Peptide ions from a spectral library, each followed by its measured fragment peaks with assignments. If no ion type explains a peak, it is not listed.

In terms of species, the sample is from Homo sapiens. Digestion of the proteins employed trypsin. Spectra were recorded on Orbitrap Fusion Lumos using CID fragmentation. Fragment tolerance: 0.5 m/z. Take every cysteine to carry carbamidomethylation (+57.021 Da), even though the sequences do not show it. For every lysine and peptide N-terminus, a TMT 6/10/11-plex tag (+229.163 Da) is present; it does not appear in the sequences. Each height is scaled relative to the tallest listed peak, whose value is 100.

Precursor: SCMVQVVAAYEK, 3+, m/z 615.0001
588.41 -> I=100 (b9^2+)
552.86 -> I=78 (b8^2+)
669.87 -> I=56 (b10^2+)
668.40 -> I=39 (y3)
505.37 -> I=39 (y2)
517.34 -> I=35 (b7^2+)
376.30 -> I=29 (y1)
734.44 -> I=19 (b11^2+)
739.43 -> I=17 (y4)
467.76 -> I=14 (b6^2+)
810.49 -> I=11 (y5)
934.47 -> I=5 (b6)
1033.53 -> I=3 (b7)
650.38 -> I=3 (y3-H2O)
835.35 -> I=3 (b5)
506.34 -> I=3 (y2 isotope)
377.23 -> I=3 (y1 isotope)
1175.59 -> I=3 (b9)
740.36 -> I=2 (y4 isotope)
487.35 -> I=2 (y2-H2O)
405.76 -> I=2 (y5^2+)
1104.55 -> I=2 (b8)
811.50 -> I=2 (y5 isotope)
909.51 -> I=2 (y6)
Conf.: 0.99

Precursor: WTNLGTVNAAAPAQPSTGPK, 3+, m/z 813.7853
1328.71 -> I=100 (b11)
1111.66 -> I=99 (y9)
556.40 -> I=94 (y9^2+)
593.88 -> I=85 (b9^2+)
629.42 -> I=80 (b10^2+)
664.95 -> I=71 (b11^2+)
473.35 -> I=23 (y2)
591.91 -> I=20 (y10^2+)
530.40 -> I=20 (y3)
1257.67 -> I=19 (b10)
631.42 -> I=15 (y4)
1329.65 -> I=14 (b11 isotope)
1001.63 -> I=13 (b7)
408.29 -> I=11 (y6^2+)
943.56 -> I=11 (y7)
1112.60 -> I=11 (y9 isotope)
1182.71 -> I=10 (y10)
797.52 -> I=9 (y6-H2O)
1624.81 -> I=7 (b14)
718.44 -> I=7 (y5)
472.38 -> I=6 (y7^2+)
744.51 -> I=5 (b4)
902.52 -> I=5 (b6)
376.36 -> I=5 (y1)
1186.58 -> I=5 (b9)
620.35 -> I=4 (b10-H2O^2+)
748.97 -> I=4 (b13^2+)
1253.73 -> I=4 (y11)
1496.78 -> I=3 (b13)
1115.56 -> I=3 (b8)
720.03 -> I=3 (y13^2+)
861.53 -> I=3 (b15^2+)
975.20 -> I=3 (b18-H2O^2+)
740.09 -> I=3 (b13-H2O^2+)
1258.66 -> I=3 (b10 isotope)
627.35 -> I=3 (y11^2+)
1014.57 -> I=3 (y8)
713.39 -> I=2 (b12^2+)
926.51 -> I=2 (y7-NH3)
1032.58 -> I=2 (b19^2+)
Conf.: 0.99